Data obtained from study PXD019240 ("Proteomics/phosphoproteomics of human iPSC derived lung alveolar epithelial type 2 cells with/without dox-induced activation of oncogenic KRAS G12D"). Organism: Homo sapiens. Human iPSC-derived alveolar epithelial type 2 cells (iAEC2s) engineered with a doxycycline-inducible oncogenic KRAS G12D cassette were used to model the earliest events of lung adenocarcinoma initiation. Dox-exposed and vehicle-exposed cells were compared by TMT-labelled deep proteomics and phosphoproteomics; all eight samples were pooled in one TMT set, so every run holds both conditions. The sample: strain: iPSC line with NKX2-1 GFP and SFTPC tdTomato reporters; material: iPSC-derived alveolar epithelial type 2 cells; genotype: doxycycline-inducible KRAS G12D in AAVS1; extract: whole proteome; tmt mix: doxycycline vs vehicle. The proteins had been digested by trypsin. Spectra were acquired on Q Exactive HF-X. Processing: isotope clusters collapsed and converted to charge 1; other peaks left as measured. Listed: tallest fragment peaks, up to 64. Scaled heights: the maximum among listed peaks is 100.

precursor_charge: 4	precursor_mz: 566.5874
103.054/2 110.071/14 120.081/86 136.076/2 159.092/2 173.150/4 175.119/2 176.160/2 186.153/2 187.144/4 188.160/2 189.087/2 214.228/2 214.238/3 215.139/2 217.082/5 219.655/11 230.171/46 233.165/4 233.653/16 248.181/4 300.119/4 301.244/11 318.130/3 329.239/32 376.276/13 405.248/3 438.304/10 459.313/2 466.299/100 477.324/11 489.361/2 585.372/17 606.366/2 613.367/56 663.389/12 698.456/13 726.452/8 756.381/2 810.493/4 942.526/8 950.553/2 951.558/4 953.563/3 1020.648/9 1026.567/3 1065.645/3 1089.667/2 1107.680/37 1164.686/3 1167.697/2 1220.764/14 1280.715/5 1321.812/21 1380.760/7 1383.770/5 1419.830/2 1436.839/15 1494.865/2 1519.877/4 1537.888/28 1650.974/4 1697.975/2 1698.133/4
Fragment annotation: y1+ at 376.276, y2+ at 477.324, y3+ at 606.366, y4+ at 663.389, y5+ at 1020.648, y6+ at 1107.680, y7+ at 1220.764, y8+ at 1321.812, y9+ at 1436.839, y10+ at 1537.888, y11+ at 1650.974, b1+ at 329.239, b2+ at 466.299, b2++ at 233.653, b3+ at 613.367, b4+ at 726.452, b6+ at 942.526, y2-H2O+ at 459.313, y6-H2O+ at 1089.667, y10-H2O+ at 1519.877, b5-H2O++ at 405.248, a1+ at 301.244, a2+ at 438.304, a3+ at 585.372, a4+ at 698.456, int IT-CO at 187.144, int TD-CO at 189.087, int IT at 215.139, int TD at 217.082, int TDT-H2O at 300.119, int TDT at 318.130, Imm-H at 110.071, Imm-F at 120.081, tag ion at 230.171
Top candidate: (+229.16)-VHFITDTLSK(+229.16)GETK(+229.16) (99%)
Molecular formula: C94[13C]12H174N21[15N]3O29
Calculated monoisotopic mass: 2262.3192 Da
Precursor error: +0.6 ppm
Bonds covered: 13 of 13
From protein: DNA polymerase beta (POLB, P06746)
Location: 221-234
Species: Homo sapiens
Neutral mass: 2262.320 Da
Order taken from the database: none